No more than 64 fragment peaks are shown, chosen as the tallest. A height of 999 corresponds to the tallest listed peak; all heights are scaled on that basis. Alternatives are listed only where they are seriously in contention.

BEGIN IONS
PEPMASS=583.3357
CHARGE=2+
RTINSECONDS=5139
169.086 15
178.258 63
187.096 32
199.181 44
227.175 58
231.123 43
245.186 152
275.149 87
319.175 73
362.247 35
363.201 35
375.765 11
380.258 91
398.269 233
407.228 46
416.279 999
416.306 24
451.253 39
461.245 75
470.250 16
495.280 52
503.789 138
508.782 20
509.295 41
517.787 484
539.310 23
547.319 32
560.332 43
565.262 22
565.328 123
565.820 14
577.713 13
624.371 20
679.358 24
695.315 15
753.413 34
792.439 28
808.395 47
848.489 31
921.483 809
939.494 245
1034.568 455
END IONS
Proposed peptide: ILWEHLEIL
Confidence in the match: almost certain, 99%
Alternatives: nothing close
Modified residues: none; Chemical formula: C57H88N12O14; Calculated mass: 1164.6543 Da; Mass error: +2.2 ppm; Cleavages seen: 7 of 8; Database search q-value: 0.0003; Protein match: Protein C-ets-1 (ETS1, P14921); Organism: Homo sapiens; Neutral mass: 1164.657 Da; Order not fixed by the main ion series: none
Matched peaks: 199.181 [a2], 227.175 [b2], 245.186 [y2], 461.245 [b7^2], 470.250 [y7^2], 508.782 [b8-H2O^2], 517.787 [b8^2], 624.371 [y5], 679.358 [b5], 753.413 [y6], 792.439 [b6], 921.483 [b7], 939.494 [y7], 1034.568 [b8]

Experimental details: Source species: Homo sapiens. Sample details: material: brain tumor tissue; clinical group: medulloblastoma; extract: HLA class I immunoprecipitation (W6/32). The peptides were analyzed without enzymatic digestion. Fragment spectra were generated by CID and measured on Orbitrap Fusion Lumos.